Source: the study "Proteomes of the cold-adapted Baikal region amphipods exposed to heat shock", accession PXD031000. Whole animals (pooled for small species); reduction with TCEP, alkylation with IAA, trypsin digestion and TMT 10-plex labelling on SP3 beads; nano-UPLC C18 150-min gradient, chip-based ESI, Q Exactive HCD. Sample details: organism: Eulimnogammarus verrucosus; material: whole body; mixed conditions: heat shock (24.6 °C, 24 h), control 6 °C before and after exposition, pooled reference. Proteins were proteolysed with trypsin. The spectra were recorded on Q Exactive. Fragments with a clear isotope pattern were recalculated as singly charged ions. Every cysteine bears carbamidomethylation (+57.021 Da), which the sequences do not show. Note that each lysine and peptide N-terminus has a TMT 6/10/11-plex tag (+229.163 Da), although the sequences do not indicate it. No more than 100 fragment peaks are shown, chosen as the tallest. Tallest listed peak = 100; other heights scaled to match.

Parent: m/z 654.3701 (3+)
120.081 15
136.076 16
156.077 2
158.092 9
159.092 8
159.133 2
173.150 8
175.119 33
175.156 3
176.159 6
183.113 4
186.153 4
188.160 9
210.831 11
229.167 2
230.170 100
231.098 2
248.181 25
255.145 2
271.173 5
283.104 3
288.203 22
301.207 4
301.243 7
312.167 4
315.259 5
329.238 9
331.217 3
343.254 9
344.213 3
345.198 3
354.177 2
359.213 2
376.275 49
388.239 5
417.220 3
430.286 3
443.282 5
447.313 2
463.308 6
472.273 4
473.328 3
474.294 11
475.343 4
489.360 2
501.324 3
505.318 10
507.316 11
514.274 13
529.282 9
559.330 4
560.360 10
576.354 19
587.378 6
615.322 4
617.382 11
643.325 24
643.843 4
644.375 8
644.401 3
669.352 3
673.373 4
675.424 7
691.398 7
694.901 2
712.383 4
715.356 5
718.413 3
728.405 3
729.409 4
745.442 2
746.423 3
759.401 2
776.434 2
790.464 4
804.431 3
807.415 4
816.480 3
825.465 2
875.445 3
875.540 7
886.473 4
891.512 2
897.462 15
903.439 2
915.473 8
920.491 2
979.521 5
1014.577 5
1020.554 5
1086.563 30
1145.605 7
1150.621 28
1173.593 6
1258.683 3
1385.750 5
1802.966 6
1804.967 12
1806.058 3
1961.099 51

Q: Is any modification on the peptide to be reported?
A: No reportable modification.

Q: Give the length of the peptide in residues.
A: The peptide is 13 residues long.

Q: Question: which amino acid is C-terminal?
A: K = lysine.

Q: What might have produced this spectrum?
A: EVDRLEDSLVAEK (prob. 99%)

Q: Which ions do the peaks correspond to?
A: 230.17 -> whole tag, 331.22 -> a1+, 359.21 -> b1+, 376.28 -> y1+, 430.29 -> a2+, 505.32 -> y2+, 559.33 -> y3-NH3+, 576.35 -> y3+, 643.84 -> b9++, 675.42 -> y4+, 694.90 -> y10++, 712.38 -> b4-NH3+, 729.41 -> b4+, 825.47 -> b5-NH3+, 875.54 -> y6+, 1086.56 -> b7+, 1145.61 -> a8+, 1173.59 -> b8+, 1385.75 -> b10+, 1961.10 -> precursor+

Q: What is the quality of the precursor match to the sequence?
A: We calculate m/z 654.3700, so the error is +0.1 ppm.

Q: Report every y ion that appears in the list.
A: y1, y2, y3, y4, y6 and y10.